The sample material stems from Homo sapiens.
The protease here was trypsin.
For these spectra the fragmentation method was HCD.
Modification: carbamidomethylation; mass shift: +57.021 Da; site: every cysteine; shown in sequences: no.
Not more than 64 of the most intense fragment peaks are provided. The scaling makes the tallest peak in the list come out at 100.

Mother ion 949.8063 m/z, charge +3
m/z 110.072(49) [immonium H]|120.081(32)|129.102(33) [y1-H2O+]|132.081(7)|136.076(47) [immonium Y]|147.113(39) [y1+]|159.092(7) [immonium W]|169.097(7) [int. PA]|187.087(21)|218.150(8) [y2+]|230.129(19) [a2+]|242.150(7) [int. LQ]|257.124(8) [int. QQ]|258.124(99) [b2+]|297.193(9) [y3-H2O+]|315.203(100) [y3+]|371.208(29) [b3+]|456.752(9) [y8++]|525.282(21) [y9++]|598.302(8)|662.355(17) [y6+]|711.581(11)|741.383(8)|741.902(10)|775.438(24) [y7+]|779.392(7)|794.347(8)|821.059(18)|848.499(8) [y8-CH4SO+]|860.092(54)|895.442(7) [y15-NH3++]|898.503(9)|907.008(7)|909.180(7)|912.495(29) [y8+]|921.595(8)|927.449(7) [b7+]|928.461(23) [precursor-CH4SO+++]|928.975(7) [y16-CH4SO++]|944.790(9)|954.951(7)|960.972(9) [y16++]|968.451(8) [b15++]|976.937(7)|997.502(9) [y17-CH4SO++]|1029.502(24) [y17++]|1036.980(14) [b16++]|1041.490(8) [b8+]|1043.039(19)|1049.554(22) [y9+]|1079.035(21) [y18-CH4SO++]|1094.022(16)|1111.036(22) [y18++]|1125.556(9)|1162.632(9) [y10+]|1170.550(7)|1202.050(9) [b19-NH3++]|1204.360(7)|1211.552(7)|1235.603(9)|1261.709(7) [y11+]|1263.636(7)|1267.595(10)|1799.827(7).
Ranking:
* AWLQQYHNQCQEVLHHISM(ox)IPAK (very high, 99%)
Modifications: oxidation on M19
Monoisotopic mass: 2846.3745 Da
Mass error: +7.9 ppm
Source protein: Zinc phosphodiesterase ELAC protein 2 (ELAC2, Q9BQ52)
Neutral mass: 2846.397 Da